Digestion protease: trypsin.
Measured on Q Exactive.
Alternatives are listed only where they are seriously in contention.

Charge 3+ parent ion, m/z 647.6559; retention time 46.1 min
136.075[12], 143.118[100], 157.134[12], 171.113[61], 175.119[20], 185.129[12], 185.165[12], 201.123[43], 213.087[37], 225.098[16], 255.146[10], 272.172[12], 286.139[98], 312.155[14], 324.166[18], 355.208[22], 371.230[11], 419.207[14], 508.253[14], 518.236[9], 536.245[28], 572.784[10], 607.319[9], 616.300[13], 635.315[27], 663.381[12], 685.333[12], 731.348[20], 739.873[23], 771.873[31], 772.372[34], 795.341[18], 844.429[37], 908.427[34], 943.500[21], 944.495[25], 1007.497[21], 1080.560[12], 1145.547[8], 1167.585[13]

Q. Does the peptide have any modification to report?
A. Yes, oxidation on M15.

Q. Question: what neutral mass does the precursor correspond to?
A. Applying (m/z − 1.00728) × 3 yields 1939.946 Da.

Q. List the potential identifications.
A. GIDIPDVSHVINFDM(ox)PR [confident, 99%]

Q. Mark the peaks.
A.
175.12,y1
272.17,y2
419.21,y3
795.34,y6
908.43,y7
1007.50,y8
572.78,y9++
616.30,y10++
771.87,y13++
171.11,b2
286.14,b3
255.15,y2-NH3
355.21,y3-CH4SO
731.35,y6-CH4SO
844.43,y7-CH4SO
943.50,y8-CH4SO
1080.56,y9-CH4SO
1167.59,y10-CH4SO
739.87,y13-CH4SO++
143.12,a2
213.09,internal PD
225.10,internal SH
312.16,internal PDV
324.17,internal VSH
536.25,internal PDVSH
635.32,internal PDVSHV
772.37,y13++ 13C
944.50,y8-CH4SO 13C

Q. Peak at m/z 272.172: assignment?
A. The peak at m/z 272.172 is the ion y2, which here means the last 2 residues (PR), charge 1+.

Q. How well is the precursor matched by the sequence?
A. A theoretical m/z of 647.6560 puts the error at -0.2 ppm.

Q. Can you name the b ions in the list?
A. b2 and b3.